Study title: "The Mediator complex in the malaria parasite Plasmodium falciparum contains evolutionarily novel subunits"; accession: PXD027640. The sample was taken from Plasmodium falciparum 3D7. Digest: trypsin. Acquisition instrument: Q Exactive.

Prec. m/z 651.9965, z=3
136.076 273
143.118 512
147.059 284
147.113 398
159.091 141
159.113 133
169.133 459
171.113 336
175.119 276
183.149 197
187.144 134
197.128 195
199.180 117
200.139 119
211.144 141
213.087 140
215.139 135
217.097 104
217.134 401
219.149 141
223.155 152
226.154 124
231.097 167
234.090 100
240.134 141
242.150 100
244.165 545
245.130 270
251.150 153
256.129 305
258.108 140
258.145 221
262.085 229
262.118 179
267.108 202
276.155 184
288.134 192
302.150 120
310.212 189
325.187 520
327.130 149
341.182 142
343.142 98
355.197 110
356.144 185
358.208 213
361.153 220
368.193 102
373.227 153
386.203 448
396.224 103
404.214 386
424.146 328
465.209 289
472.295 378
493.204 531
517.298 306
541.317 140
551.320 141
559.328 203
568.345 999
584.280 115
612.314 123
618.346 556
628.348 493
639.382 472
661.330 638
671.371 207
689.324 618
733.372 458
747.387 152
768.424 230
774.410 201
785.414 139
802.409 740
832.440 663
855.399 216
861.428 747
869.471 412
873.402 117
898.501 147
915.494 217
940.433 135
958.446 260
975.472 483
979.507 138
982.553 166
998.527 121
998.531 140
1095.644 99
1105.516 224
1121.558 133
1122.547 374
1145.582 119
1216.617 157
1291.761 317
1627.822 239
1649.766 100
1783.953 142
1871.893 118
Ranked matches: {"KLMVSC(+71.04)VFNGGETIQEK": "90%"}
PTMs: propionamide on C6
Formula: C84H140N22O27S2
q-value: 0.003
From protein: High molecular weight rhoptry protein 2 (RhopH2, C0H571)
Protein positions: 846-862
Organism: Plasmodium falciparum
Explained peaks:
ion	m/z
y1	147.11
y2	276.16
y3	404.21
y4	517.30
y5	618.35
y6	747.39
y8	861.43
y9	975.47
y10	1122.55
b3	373.23
b4	472.30
b5	559.33
b6	733.37
b7	832.44
b8	979.51
y2-H2O	258.15
y3-H2O	386.20
y9-NH3	958.45
y10-NH3	1105.52
y12-H2O²⁺	689.32
b5-H2O	541.32
VSC(+71.04)-H2O internal	343.14
VSC(+71.04) internal	361.15